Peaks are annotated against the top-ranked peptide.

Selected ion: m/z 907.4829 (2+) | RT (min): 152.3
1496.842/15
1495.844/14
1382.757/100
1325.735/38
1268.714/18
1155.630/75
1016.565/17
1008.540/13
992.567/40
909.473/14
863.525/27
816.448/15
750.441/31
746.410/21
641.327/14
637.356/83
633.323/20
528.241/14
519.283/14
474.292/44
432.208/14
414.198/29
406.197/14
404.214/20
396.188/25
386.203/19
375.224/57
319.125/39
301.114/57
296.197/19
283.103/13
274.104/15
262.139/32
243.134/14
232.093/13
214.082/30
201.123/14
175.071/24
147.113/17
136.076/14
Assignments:
147.11: y(1) +K
262.14: y(2) +D
375.22: y(3) +L
474.29: y(4) +V
637.36: y(5) +Y
750.44: y(6) +I
863.53: y(7) +L
992.57: y(8) +E
1155.63: y(9) +Y
1268.71: y(10) +L
1325.74: y(11) +G
1382.76: y(12) +G
1495.84: y(13) +L
175.07: b(2) +SS
232.09: b(3) +G
319.13: b(4) +S
432.21: b(5) +L
214.08: b(3)-H2O
301.11: b(4)-H2O
414.20: b(5)-H2O
528.24: b(7)-H2O
641.33: b(8)-H2O
404.21: a(5)
201.12: int(SL)
243.13: int(EL)
406.20: int(LYE)
519.28: int(LYEL)
136.08: imm Y
1496.84: y(13) isotope
Top hit: SSGSLGGLYELIYVLDK, probability 0.99
PTMs: none
Calculated mass: 1812.9509 Da
Precursor mass error: +0.2 ppm
Explained intensity: 83%
Bond coverage: 15 of 16
Protein match: Complement component C9 (C9, P02748)
Residues: 348-364
Organism: Homo sapiens
Stretches of unproven order: none

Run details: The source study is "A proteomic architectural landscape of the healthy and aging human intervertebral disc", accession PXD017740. The analysed material came from Homo sapiens. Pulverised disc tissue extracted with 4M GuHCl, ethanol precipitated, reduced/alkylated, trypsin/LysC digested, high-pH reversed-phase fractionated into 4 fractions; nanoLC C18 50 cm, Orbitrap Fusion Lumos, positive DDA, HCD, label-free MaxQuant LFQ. Experimental condition: material: intervertebral disc; extract: 4M guanidine hydrochloride extract, tryptic peptides; fraction: high pH reversed-phase fraction 2. The protease used was trypsin. Instrument used: Orbitrap Fusion Lumos. Fragmentation used: HCD.